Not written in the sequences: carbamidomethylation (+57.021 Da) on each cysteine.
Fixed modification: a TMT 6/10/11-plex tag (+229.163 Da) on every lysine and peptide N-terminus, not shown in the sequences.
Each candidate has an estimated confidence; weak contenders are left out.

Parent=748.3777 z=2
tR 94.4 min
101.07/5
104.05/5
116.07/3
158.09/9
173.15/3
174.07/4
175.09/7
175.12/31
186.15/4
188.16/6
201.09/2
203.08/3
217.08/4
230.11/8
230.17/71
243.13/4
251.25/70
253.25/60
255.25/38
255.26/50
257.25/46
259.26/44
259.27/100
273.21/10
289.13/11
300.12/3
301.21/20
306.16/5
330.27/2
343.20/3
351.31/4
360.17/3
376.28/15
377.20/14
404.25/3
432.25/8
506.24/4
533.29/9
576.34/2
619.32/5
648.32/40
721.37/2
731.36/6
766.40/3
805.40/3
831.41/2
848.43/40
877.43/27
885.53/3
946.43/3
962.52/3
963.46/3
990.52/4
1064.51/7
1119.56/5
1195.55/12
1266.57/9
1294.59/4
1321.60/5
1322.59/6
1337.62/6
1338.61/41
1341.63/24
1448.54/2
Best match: AMTDTQLEAMR
Estimated confidence: 0.99
Close rivals: nothing close
Modified residues: only the fixed ones; Elemental formula: C58[13C]4H107N16[15N]O21S2; Theoretical neutral mass: 1494.7373 Da; Error: +2.3 ppm; Measured neutral mass: 1494.741 Da
Peak annotations:
101.07/5 = immonium Q
104.05/5 = immonium M
116.07/3 = ?
158.09/9 = y(1)-NH3
173.15/3 = ?
174.07/4 = ?
175.09/7 = ?
175.12/31 = y(1)
186.15/4 = ?
188.16/6 = ?
201.09/2 = ?
203.08/3 = ?
217.08/4 = ?
230.11/8 = ?
230.17/71 = tag ion
243.13/4 = ?
251.25/70 = ?
253.25/60 = ?
255.25/38 = ?
255.26/50 = ?
257.25/46 = ?
259.26/44 = ?
259.27/100 = ?
273.21/10 = a(1)
289.13/11 = y(2)-NH3
300.12/3 = ?
301.21/20 = b(1)
306.16/5 = y(2)
330.27/2 = ?
343.20/3 = int TQL
351.31/4 = ?
360.17/3 = y(3)-NH3
376.28/15 = ?
377.20/14 = y(3)
404.25/3 = a(2)
432.25/8 = b(2)
506.24/4 = y(4)
533.29/9 = b(3)
576.34/2 = ?
619.32/5 = y(5)
648.32/40 = b(4)
721.37/2 = ?
731.36/6 = b(5)-H2O
766.40/3 = ?
805.40/3 = ?
831.41/2 = ?
848.43/40 = y(7)
877.43/27 = b(6)
885.53/3 = ?
946.43/3 = y(8)-NH3
962.52/3 = a(7)
963.46/3 = y(8)
990.52/4 = b(7)
1064.51/7 = y(9)
1119.56/5 = b(8)
1195.55/12 = y(10)
1266.57/9 = ?
1294.59/4 = ?
1321.60/5 = ?
1322.59/6 = ?
1337.62/6 = ?
1338.61/41 = ?
1341.63/24 = ?
1448.54/2 = ?

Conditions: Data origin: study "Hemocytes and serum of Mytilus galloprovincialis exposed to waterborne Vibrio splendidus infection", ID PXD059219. The sample under study is from Mytilus galloprovincialis. The enzyme used for digestion was trypsin. Instrument for these spectra: LTQ Orbitrap Elite.